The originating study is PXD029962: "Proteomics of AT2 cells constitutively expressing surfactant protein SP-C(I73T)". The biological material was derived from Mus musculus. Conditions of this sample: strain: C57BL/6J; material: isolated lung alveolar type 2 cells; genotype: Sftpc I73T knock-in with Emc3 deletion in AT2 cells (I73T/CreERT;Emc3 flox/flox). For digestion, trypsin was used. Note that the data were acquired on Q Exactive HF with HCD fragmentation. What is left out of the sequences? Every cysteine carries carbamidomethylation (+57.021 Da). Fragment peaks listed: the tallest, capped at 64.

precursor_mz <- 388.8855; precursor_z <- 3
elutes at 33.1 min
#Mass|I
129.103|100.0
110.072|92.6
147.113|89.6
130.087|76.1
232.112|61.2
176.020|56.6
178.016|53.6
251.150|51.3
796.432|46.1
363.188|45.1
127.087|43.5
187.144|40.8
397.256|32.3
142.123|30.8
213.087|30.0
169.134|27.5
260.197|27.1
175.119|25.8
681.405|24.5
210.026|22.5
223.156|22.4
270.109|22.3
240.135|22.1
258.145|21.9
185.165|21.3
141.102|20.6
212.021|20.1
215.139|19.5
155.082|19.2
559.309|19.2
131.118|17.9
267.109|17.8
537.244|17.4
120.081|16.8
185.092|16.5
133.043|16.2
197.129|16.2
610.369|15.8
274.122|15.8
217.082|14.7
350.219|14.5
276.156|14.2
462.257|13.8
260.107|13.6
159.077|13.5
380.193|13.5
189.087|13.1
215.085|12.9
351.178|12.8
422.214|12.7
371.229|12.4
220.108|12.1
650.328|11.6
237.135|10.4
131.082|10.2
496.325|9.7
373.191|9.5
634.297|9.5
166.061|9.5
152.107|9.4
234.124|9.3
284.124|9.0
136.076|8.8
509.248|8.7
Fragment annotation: y1 at 147.113, y2 at 260.197, y3 at 397.256, y4 at 496.325, y5 at 610.369, y6 at 681.405, y7 at 796.432, b2 at 215.139, y1-H2O at 129.103, y1-NH3 at 130.087, b2-H2O at 197.129, a2 at 187.144, internal-GPD at 270.109, internal-PDA at 284.124, internal-VHL at 350.219, internal-NVH at 351.178, internal-ANVH at 422.214, internal-PDANVH at 634.297, imm H at 110.072
Sequences that fit:
1) ITGPDANVHLK: secure, 99%
Mods: none; Calculated mass: 1163.6299 Da; Precursor mass error: +4.1 ppm; Cleavages seen: 8 of 10; From protein: AHNAK nucleoprotein (Ahnak, E9Q616); Position in protein: 4694-4704; Residues whose order the peaks leave open: I1-T2, G3-P4